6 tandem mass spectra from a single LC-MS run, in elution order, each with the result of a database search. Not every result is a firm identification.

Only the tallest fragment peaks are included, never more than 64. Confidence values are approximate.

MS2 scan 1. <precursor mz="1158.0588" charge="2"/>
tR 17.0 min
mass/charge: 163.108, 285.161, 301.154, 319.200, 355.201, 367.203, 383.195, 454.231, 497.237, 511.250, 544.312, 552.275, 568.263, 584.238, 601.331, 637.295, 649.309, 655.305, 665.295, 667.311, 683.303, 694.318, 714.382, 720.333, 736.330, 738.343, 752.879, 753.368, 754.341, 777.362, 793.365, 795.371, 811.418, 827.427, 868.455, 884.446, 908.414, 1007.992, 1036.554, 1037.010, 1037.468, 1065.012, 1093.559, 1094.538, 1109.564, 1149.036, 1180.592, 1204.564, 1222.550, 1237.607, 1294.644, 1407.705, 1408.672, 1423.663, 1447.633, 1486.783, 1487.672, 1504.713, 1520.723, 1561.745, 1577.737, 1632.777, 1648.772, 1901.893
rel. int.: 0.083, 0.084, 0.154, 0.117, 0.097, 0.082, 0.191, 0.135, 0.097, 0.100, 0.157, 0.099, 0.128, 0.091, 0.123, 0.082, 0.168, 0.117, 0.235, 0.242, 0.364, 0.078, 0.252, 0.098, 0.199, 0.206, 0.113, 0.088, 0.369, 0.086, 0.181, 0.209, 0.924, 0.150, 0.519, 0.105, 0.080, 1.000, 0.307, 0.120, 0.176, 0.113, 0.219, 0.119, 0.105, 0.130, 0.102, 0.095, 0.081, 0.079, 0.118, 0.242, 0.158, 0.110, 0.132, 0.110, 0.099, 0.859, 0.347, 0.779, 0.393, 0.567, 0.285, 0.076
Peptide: unidentified

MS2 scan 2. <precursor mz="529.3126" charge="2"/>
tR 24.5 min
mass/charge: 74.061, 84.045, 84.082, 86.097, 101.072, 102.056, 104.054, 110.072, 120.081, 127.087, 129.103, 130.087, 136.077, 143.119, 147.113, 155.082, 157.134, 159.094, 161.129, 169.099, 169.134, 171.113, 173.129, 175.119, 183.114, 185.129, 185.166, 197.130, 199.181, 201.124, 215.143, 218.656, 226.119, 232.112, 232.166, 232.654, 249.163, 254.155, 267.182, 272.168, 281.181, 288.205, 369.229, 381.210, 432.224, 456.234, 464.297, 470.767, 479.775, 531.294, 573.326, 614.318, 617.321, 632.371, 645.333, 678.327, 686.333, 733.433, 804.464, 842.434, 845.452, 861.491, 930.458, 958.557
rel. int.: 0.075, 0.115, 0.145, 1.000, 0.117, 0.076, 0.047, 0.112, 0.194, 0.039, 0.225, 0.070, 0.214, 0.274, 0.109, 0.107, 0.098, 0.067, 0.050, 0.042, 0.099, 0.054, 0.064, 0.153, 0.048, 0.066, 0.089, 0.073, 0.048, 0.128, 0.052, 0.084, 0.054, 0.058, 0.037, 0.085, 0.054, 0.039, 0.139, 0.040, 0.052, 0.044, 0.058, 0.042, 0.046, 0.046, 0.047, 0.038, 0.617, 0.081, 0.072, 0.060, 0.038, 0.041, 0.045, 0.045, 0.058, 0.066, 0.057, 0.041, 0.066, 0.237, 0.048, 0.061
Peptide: VPGATM(cam)LLAK
Match probability: 0.70
Peak annotations:
m/z 147.113: y1 +K
m/z 733.433: y6
m/z 804.464: y7 +A
m/z 861.491: y8 +G
m/z 958.557: y9 +P
m/z 479.775: y9++
m/z 197.130: b2 +VP
m/z 254.155: b3 +G
m/z 129.103: y1-H2O
m/z 130.087: y1-NH3
m/z 201.124: y2-NH3
m/z 470.767: y9-H2O++
m/z 169.134: a2
m/z 226.119: internal-PGA
m/z 74.061: Imm-T
m/z 84.082: Imm-K-NH3
m/z 86.097: Imm-L/I
m/z 104.054: Imm-M

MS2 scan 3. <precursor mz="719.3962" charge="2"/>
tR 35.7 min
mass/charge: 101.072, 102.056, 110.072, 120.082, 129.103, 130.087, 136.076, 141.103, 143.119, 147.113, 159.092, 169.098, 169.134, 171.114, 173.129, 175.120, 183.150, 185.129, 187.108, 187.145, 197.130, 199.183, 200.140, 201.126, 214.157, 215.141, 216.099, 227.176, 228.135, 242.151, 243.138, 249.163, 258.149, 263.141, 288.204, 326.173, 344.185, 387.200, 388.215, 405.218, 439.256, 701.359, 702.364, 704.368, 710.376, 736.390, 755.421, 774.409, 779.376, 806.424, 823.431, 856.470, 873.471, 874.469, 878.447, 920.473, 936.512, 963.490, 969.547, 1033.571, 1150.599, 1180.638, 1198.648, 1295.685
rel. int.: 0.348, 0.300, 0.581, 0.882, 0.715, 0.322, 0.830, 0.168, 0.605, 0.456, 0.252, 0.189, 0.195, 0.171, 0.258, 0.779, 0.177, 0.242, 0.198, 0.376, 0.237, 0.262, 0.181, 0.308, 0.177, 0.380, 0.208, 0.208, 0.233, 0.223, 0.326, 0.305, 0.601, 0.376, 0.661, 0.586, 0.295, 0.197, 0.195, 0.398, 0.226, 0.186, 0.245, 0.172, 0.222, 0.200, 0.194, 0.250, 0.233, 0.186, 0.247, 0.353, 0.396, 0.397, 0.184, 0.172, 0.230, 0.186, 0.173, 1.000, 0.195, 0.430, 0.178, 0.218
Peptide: K(me)DFPLSGYVELR
Match probability: 0.85
Competing matches: KD(me)FPLSGYVELR, 0.05
Molecular formula: C67H104N16O19; Matched intensity: 35%; From protein: NADH dehydrogenase [ubiquinone] iron-sulfur protein 3, mitochondrial (NDUFS3, O75489); Species: Homo sapiens
Peak annotations (top candidate):
m/z 175.120: y1 +R
m/z 288.204: y2 +L
m/z 736.390: y6
m/z 823.431: y7 +S
m/z 936.512: y8 +L
m/z 1033.571: y9 +P
m/z 1180.638: y10 +F
m/z 1295.685: y11 +D
m/z 258.149: b2 +K(me)D
m/z 405.218: b3 +F
m/z 1150.599: b10
m/z 387.200: b3-H2O
m/z 710.376: prec-H2O++
m/z 102.056: Imm-E
m/z 120.082: Imm-F
m/z 136.076: Imm-Y

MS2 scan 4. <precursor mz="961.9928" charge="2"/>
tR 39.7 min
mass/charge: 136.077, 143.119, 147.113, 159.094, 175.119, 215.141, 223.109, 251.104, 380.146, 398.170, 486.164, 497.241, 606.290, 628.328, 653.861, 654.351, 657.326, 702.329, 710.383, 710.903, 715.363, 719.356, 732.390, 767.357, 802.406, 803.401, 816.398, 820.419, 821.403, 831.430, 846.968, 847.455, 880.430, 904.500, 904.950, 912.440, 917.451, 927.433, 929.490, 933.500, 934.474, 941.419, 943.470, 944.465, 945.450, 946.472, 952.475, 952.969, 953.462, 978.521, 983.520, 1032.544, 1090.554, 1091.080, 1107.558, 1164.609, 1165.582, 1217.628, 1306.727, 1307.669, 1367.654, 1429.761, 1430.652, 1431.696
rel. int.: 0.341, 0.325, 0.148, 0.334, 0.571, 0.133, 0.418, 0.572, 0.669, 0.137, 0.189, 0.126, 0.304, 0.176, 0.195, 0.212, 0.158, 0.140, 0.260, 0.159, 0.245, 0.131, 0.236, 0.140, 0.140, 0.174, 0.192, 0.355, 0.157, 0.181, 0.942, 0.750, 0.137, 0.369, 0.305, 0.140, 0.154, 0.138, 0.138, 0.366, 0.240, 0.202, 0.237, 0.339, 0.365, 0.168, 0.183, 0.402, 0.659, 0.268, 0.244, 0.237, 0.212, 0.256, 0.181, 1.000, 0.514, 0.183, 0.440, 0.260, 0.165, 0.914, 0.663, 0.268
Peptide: DDSWLK(me)GEFVTTVQQR
Match probability: 0.40
Peak annotations:
m/z 175.119: y1 +R
m/z 732.390: y6
m/z 978.521: y8 +FV
m/z 1107.558: y9 +E
m/z 1164.609: y10 +G
m/z 1306.727: y11 +K(me)
m/z 653.861: y11++
m/z 846.968: y14++ +SWL
m/z 816.398: b7
m/z 715.363: y6-NH3
m/z 1090.554: y9-NH3
m/z 486.164: b4-H2O
m/z 927.433: b8-H2O
m/z 952.969: prec-H2O++
m/z 953.462: prec-NH3++
m/z 159.094: Imm-W

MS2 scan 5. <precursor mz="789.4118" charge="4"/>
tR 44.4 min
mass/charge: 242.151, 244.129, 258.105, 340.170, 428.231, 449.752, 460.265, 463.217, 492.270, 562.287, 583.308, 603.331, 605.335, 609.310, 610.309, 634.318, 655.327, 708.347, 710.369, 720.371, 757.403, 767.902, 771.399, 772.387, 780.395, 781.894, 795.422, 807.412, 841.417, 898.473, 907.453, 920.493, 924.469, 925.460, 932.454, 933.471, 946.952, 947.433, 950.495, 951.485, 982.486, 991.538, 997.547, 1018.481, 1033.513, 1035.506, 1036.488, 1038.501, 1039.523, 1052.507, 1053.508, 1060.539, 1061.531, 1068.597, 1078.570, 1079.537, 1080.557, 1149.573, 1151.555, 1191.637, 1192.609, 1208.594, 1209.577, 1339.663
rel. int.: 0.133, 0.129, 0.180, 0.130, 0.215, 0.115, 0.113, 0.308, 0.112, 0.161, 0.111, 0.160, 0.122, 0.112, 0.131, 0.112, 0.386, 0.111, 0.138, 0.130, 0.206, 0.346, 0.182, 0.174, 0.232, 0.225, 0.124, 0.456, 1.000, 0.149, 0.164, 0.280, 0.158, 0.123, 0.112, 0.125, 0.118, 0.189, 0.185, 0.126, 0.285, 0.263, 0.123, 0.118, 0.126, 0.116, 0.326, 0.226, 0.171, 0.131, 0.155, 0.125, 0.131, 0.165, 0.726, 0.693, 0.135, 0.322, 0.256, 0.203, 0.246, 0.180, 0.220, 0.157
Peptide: K(me)VADALTNAVAHVDDM(ox)PNALSALSDLHAHK
Match probability: 0.60
Competing matches: KVAD(me)ALTNAVAHVDDM(ox)PNALSALSDLHAHK, 0.20
Peak annotations (top candidate):
m/z 492.270: y4
m/z 720.371: y6 +DL
m/z 807.412: y7 +S
m/z 920.493: y8 +L
m/z 991.538: y9 +A
m/z 1078.570: y10 +S
m/z 1191.637: y11 +L
m/z 1079.537: y20++
m/z 449.752: b9++
m/z 1068.597: b11 +VA
m/z 603.331: b12++ +H
m/z 710.369: b14++ +VD
m/z 767.902: b15++ +D
m/z 841.417: b16++ +M(ox)
m/z 946.952: b18++ +PN
m/z 982.486: b19++ +A
m/z 655.327: b19+++
m/z 1060.539: y10-H2O
m/z 1061.531: y10-NH3
m/z 1035.506: y19-NH3++
m/z 242.151: internal-AVA

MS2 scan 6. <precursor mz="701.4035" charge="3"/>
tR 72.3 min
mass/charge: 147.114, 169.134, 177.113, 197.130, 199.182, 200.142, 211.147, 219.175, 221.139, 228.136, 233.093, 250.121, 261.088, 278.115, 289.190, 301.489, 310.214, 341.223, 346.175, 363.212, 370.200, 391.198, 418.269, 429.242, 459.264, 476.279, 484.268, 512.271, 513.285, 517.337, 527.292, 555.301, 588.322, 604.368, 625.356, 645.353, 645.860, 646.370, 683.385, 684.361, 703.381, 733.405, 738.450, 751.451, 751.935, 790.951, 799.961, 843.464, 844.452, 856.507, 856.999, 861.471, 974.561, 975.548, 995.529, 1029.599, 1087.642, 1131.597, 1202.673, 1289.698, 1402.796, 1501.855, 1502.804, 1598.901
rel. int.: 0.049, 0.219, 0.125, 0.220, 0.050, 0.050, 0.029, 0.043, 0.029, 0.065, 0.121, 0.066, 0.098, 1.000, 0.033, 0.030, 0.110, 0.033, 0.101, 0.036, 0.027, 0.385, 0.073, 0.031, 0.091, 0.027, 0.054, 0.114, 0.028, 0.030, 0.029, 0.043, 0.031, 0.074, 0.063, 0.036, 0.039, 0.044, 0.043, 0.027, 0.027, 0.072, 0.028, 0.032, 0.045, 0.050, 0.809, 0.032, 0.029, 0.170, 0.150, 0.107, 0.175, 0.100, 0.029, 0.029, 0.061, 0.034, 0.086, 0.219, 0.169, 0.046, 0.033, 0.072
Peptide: YNIIPVLSDILQESVK(me)EK
Match probability: 0.65
Competing matches: YNIIPVLSDILQESVKE(me)K, 0.25
From protein: V-type proton ATPase subunit H (ATP6V1H, Q9UI12); Species: Homo sapiens
Peak annotations (top candidate):
m/z 147.114: y1 +K
m/z 418.269: y3 +K(me)E
m/z 517.337: y4 +V
m/z 604.368: y5 +S
m/z 733.405: y6 +E
m/z 861.471: y7 +Q
m/z 974.561: y8 +L
m/z 1087.642: y9 +I
m/z 1202.673: y10 +D
m/z 1289.698: y11 +S
m/z 645.353: y11++
m/z 1402.796: y12 +L
m/z 1501.855: y13 +V
m/z 1598.901: y14 +P
m/z 799.961: y14++
m/z 856.507: y15++ +I
m/z 278.115: b2 +YN
m/z 391.198: b3 +I
m/z 843.464: y7-H2O
m/z 844.452: y7-NH3
m/z 790.951: y14-H2O++
m/z 261.088: b2-NH3
m/z 683.385: b6-NH3
m/z 250.121: a2
m/z 363.212: a3
m/z 169.134: internal-PV-CO
m/z 197.130: internal-PV
m/z 200.142: internal-NI-CO
m/z 211.147: internal-IP
m/z 228.136: internal-NI
m/z 310.214: internal-IPV
m/z 341.223: internal-NII
m/z 512.271: internal-PVLSD
m/z 625.356: internal-PVLSDI
m/z 645.860: y11++ iso1

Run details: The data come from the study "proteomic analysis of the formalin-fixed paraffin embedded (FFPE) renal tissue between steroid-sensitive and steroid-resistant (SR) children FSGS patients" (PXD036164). Sampled organism(s): Homo sapiens. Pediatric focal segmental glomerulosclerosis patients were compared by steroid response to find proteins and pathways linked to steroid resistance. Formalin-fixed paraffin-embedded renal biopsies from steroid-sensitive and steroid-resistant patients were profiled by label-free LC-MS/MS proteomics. Recorded for this sample: material: kidney biopsy, formalin-fixed paraffin-embedded; clinical group: focal segmental glomerulosclerosis (children). Proteins were proteolysed with trypsin. Fragment spectra were generated by HCD and measured on Q Exactive HF.